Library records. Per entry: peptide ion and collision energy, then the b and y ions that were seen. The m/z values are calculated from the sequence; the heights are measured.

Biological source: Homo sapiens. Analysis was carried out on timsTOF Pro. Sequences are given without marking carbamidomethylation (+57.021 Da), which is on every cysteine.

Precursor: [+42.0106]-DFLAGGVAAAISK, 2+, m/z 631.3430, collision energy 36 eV
234.145 26 [y2], 305.113 83 [b2], 347.229 100 [y3], 418.197 47 [b3]
418.266 94 [y4], 489.303 81 [y5], 546.256 91 [b5], 560.340 64 [y6]
603.277 13 [b6], 659.409 65 [y7], 716.430 49 [y8], 773.452 80 [y9]
844.489 65 [y10], 957.573 13 [y11]

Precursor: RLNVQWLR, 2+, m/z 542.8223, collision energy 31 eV
288.203 100 [y2], 384.235 72 [b3], 474.282 32 [y3], 483.304 63 [b4]
602.341 42 [y4], 611.362 61 [b5], 701.409 27 [y5], 797.442 49 [b6]
815.452 55 [y6], 910.526 57 [b7], 928.536 52 [y7]

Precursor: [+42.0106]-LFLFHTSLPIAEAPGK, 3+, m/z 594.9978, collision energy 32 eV
204.134 78 [y2], 301.187 45 [y3], 303.170 72 [b2], 350.694 61 [b5^2+]
372.224 55 [y4], 391.724 65 [y8^2+], 416.254 92 [b3], 444.734 38 [b7^2+]
501.267 23 [y5], 501.276 33 [b8^2+], 549.803 100 [b9^2+], 563.323 8 [b4]
572.304 55 [y6], 610.835 91 [y12^2+], 684.370 40 [y13^2+], 685.388 60 [y7]
700.382 66 [b5], 740.912 23 [y14^2+], 782.441 74 [y8], 801.429 8 [b6]
888.461 42 [b7], 895.525 29 [y9], 1001.545 27 [b8], 1220.663 11 [y12]

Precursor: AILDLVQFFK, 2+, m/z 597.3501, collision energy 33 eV
294.181 89 [y2], 441.250 100 [y3], 569.308 60 [y4], 668.377 56 [y5]
781.461 51 [y6], 896.488 49 [y7], 1009.572 56 [y8]